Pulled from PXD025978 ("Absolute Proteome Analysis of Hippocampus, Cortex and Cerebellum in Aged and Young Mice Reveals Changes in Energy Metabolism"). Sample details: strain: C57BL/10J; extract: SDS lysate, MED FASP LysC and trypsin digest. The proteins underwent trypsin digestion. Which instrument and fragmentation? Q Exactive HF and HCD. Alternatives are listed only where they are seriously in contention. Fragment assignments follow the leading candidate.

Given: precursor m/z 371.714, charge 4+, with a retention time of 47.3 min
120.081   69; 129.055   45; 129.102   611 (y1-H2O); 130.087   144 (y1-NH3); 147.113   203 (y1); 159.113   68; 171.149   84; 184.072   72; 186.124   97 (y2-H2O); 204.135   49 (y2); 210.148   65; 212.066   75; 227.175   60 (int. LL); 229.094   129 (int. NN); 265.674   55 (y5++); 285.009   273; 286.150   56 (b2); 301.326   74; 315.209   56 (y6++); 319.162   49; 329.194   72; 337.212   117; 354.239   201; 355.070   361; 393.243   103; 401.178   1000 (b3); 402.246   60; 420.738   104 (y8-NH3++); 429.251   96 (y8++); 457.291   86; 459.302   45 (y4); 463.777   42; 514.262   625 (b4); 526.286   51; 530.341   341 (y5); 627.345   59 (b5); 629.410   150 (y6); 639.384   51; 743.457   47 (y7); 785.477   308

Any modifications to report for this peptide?
No reportable modification.

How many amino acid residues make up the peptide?
Residue count: 13.

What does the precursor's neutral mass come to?
Using (m/z − 1.00728) × 4, the mass is 1482.827 Da.

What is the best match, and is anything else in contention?
REDLLNNVARVGK [confident, 99%]

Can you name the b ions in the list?
b2, b3, b4 and b5.

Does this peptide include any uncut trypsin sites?
2 (after R1 and R10).

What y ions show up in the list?
y1, y2, y4, y5, y6, y7 and y8.